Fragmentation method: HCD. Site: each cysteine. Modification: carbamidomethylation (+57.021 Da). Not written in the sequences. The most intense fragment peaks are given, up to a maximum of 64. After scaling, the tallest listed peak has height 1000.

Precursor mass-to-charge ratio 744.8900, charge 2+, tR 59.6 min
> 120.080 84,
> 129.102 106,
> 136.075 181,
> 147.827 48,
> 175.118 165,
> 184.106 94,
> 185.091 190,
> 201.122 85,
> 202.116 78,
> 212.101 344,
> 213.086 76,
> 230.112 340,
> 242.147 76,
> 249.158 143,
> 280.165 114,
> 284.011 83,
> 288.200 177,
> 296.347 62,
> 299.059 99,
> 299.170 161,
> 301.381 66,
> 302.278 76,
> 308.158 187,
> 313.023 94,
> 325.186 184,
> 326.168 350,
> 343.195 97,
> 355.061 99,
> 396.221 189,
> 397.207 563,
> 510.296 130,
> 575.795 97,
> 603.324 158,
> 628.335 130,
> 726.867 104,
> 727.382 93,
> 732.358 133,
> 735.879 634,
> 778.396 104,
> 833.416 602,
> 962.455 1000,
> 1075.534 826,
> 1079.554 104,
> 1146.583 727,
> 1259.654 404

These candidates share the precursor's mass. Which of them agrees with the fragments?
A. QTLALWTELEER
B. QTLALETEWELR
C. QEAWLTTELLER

B
Matching b and y ions: 7 for A, 11 for B and 1 for C.

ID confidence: 0.90
Ion assignments: 175.118 y1 +R, 288.200 y2 +L, 603.324 y4 +WE, 732.358 y5 +E, 833.416 y6 +T, 962.455 y7 +E, 1075.534 y8 +L, 1146.583 y9 +A, 1259.654 y10 +L, 230.112 b2 +QT, 343.195 b3 +L, 212.101 b2-H2O, 213.086 b2-NH3, 325.186 b3-H2O, 326.168 b3-NH3, 396.221 b4-H2O, 397.207 b4-NH3, 510.296 b5-NH3, 202.116 a2, 735.879 precursor-H2O(2+)